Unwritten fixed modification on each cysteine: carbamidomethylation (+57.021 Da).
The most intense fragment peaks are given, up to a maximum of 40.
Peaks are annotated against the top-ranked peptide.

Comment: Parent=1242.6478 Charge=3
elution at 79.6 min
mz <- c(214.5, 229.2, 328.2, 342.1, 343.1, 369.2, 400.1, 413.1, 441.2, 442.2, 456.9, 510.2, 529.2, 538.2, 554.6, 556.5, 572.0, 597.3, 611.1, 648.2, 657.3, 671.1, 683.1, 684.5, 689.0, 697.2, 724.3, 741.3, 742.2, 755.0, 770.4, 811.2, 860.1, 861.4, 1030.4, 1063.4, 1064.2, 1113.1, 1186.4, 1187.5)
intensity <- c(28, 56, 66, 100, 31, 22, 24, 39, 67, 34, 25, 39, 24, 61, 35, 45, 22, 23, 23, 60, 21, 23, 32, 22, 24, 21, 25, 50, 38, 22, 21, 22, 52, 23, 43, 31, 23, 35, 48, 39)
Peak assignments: 229.2 is b2, 342.1 is b3, 441.2 is b4, 538.2 is b5-17 or y9(2+), 648.2 is y5, 724.3 is b6-17, 741.3 is b6, 1030.4 is b9, 1063.4 is y19(2+), 1113.1 is y20(2+), 1186.4 is y21(2+)
Top hit: IDIVNWSSDPVEFVANALSPSK(+70.04)VLDVIVNEEEK 30% or anything else 70%

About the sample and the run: Species sampled: Bacillus subtilis subsp. subtilis NCIB 3610 = ATCC 6051 = DSM 10. Recorded for this sample: strain: NCIB 3610; material: pellicle biofilm cells; time: 28 h. The peptides result from digestion with trypsin. The peptide ions were fragmented by HCD. Low-resolution MS/MS; allow 0.5 m/z on fragment masses.